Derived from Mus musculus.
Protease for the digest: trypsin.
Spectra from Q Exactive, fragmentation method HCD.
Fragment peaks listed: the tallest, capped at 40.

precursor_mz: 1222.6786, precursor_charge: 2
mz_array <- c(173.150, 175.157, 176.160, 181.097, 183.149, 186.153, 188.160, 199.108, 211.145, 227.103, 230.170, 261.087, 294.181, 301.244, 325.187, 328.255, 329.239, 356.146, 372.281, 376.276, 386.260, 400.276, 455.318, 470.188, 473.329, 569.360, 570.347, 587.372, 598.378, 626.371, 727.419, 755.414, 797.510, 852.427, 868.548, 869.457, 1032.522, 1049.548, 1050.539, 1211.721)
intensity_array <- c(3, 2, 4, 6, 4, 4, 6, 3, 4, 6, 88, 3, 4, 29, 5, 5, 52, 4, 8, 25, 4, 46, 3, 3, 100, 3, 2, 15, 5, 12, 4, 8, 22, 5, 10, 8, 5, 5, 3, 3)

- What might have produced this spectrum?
  (tmt)-VAPEEHPMLLTEAPLNPK(tmt) - strong, 90%

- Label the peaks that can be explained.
  183.149  internal PL-CO
199.108  internal PE-CO
211.145  internal PL
227.103  internal PE
230.170  cleaved tag
301.244  a1
325.187  internal PLN
329.239  b1
356.146  internal PEE
372.281  a2
376.276  y1
400.276  b2
455.318  y2-H2O
473.329  y2
569.360  y3-H2O
570.347  y3-NH3
587.372  y3
598.378  a4
626.371  b4
727.419  a5
755.414  b5
797.510  y5
868.548  y6
1211.721  y9